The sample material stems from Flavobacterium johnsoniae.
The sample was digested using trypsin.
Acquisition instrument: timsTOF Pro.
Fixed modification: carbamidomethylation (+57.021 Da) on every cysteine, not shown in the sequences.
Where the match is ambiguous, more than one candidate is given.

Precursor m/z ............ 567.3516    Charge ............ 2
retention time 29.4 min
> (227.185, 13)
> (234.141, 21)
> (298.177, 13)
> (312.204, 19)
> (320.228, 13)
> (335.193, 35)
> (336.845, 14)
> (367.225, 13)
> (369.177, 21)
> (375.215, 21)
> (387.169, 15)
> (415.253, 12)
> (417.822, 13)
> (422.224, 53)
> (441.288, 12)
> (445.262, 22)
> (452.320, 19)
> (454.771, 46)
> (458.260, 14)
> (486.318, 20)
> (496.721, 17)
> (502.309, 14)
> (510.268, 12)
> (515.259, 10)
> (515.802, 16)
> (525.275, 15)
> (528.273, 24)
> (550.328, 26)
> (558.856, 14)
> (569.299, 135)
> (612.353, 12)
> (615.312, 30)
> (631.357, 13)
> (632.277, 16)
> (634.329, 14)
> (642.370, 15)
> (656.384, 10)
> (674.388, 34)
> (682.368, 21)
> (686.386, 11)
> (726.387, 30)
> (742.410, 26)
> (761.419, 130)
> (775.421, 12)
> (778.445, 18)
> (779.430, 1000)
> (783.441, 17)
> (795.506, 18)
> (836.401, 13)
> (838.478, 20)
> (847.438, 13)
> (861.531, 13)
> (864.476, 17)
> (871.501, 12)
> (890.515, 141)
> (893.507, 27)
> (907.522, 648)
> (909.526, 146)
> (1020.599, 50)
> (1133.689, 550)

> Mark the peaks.
234.141 y2 +SK | 335.193 y3 +T | 422.224 y4 +S | 569.299 y5 +F | 682.368 y6 +L | 779.430 y7 +P | 907.522 y8 +K | 1020.599 y9 +I | 452.320 b4 | 761.419 y7-H2O | 890.515 y8-NH3 | 445.262 y8-H2O++ | 1133.689 prec

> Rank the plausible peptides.
LIKPLFSTSK (confidence 99%)

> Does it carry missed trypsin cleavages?
None present.

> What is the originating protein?
DoxX protein (SAMN05444388_10477, A0A1M5M9B8), residues 141 to 150.